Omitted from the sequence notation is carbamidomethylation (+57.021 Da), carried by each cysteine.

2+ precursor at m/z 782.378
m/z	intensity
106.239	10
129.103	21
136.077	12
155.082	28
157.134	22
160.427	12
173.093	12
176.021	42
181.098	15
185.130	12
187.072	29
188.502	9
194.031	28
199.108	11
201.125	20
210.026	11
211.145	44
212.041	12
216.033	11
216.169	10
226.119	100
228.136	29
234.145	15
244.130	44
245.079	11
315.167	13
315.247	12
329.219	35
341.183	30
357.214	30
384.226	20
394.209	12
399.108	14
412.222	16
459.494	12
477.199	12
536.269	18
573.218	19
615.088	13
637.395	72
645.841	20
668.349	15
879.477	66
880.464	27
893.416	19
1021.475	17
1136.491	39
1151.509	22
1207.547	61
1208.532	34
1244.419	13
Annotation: 226.119 (b3-H2O) | 1207.547 (y11) | 244.130 (b3) | 329.219 (a4) | 357.214 (b4) | 155.082 (b2-H2O) | 129.103 (y1-H2O) | 893.416 (y8) | 536.269 (y5) | 1021.475 (y9) | 234.145 (y2) | 315.167 (INS internal) | 173.093 (b2)
Peptide: ATAIADQEDINSTSK [0.99]
Modified residues: none | Elemental formula: C63H106N18O28 | Cleavages seen: 7 of 14 | Protein match: Putative rRNA methyltransferase (AXG93_1774s1070, A0A176W1Q6) | Location: 757-771 | Species: Marchantia polymorpha | Precursor neutral mass: 1562.741 Da | Residues whose order the peaks leave open: A1-T2, A5-D6, E8-I10, N11-T13, S14-K15

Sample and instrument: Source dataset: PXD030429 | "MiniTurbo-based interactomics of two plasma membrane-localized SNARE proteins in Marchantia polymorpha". The sample was taken from Marchantia polymorpha. Digested with trypsin. How were the spectra acquired? On Q Exactive, using HCD.